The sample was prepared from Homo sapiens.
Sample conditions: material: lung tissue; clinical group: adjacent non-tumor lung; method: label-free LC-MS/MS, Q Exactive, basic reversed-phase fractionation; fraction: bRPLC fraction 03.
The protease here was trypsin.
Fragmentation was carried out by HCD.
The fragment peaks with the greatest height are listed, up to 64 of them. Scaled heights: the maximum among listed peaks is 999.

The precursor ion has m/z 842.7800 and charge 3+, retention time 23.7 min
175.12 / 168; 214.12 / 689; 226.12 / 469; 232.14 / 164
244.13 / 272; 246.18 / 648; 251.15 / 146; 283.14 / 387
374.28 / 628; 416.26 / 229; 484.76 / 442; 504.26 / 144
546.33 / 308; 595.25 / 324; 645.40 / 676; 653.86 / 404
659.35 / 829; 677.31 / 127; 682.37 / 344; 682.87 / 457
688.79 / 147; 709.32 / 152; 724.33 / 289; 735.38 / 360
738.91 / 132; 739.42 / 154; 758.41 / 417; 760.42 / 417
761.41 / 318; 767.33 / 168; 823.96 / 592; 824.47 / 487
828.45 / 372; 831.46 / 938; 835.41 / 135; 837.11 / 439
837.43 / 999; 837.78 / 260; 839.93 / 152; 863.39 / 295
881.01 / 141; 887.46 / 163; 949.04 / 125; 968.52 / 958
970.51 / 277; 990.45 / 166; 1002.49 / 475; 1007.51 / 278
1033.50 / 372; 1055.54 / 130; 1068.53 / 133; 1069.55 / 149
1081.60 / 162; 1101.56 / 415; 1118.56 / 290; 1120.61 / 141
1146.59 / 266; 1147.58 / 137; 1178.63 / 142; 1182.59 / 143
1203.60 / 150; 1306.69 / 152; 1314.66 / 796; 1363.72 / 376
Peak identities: 246.18 -> y2 +VK, 374.28 -> y3 +K, 546.33 -> y5 +GD, 645.40 -> y6 +V, 760.42 -> y7 +D, 831.46 -> y8 +A, 968.52 -> y9 +H, 484.76 -> y9^2+, 1081.60 -> y10 +L, 1306.69 -> y12 +PQ, 653.86 -> y12^2+, 1363.72 -> y13 +G, 682.37 -> y13^2+, 738.91 -> y14^2+ +L, 823.96 -> y16^2+ +GI, 949.04 -> y18^2+ +HL, 767.33 -> b6, 659.35 -> b12^2+, 226.12 -> b2-NH3, 863.39 -> b7-NH3, 1033.50 -> b9-NH3, 1146.59 -> b10-NH3, 1203.60 -> b11-NH3, 839.93 -> b15-NH3^2+, 1068.53 -> b20-NH3^2+, 837.11 -> precursor-NH3^3+, 244.13 -> int. DK, 251.15 -> int. HL, 283.14 -> int. GPQ, 682.87 -> y13^2+ isotope, 739.42 -> y14^2+ isotope
Matches:
  (carb)-KAEEEHLGILGPQLHADVGDKVK | secure
PTMs: carbamylation on the N-terminus | Molecular formula: C110H180N32O36 | Theoretical neutral mass: 2525.3238 Da | Matched intensity: 55% | Backbone bonds with an ion: 15 of 22 | From protein: Ceruloplasmin (CP, P00450) | Organism: Homo sapiens | Precursor neutral mass: 2525.318 Da | Order not fixed by the main ion series: K1-E5, G8-I9, G19-D20, V22-K23